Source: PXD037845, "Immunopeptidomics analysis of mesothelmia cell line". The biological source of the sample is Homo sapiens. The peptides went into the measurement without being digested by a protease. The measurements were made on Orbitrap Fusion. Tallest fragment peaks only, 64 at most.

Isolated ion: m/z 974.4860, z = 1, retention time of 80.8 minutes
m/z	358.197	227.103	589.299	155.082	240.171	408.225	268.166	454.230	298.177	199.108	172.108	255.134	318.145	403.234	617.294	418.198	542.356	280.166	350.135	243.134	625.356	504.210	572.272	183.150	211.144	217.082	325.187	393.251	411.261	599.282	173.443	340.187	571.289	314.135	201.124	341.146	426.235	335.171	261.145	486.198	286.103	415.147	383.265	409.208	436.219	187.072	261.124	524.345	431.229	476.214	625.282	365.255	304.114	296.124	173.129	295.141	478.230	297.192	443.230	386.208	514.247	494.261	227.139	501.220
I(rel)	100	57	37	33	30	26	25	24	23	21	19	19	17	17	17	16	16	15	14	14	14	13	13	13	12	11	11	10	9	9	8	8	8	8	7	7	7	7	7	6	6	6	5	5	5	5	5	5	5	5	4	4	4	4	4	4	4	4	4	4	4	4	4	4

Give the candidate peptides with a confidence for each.
GEYPGIPEL
P(correct): 0.99

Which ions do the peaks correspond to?
187.07 is b2, 243.13 is y2-H2O, 261.15 is y2, 268.17 is int(PGI), 318.15 is int(YPG), 340.19 is y3-H2O, 350.14 is b3, 358.20 is y3, 431.23 is int(YPGI), 476.21 is a5, 486.20 is b5-H2O, 494.26 is int(PGIPE), 504.21 is b5, 589.30 is a6, 599.28 is b6-H2O, 617.29 is b6, 625.36 is y6

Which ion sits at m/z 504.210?
Assignment for m/z 504.210: b5, i.e. the first 5 residues (GEYPG), charge 1+.